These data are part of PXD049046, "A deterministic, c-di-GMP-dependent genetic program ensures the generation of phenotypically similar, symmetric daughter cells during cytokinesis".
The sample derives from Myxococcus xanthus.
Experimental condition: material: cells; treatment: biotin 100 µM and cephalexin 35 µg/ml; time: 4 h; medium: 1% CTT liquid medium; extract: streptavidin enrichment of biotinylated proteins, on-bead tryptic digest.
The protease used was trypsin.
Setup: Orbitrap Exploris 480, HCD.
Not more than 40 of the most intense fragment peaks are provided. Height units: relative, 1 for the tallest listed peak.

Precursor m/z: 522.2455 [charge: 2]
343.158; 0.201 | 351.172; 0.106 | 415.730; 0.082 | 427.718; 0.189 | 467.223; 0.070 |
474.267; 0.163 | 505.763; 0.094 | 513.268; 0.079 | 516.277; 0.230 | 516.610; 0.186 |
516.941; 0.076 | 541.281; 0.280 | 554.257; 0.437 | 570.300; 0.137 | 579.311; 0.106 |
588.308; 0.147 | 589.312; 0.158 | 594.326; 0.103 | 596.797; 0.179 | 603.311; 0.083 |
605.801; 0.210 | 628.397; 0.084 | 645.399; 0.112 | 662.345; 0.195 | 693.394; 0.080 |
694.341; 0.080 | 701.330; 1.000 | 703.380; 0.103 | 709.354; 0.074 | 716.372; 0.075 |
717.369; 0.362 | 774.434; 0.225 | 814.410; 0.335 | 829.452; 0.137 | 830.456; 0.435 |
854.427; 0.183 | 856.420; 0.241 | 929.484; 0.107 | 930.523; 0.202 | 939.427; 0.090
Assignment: NDLFSYER
Confidence: 98%
Calculated monoisotopic mass: 1042.4720 Da; Precursor error: +4.3 ppm; Share of listed intensity explained: 29%; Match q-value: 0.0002
Peak annotations: 343.158 (b3), 351.172 (y5 2+), 467.223 (y3), 554.257 (y4), 701.330 (y5), 814.410 (y6)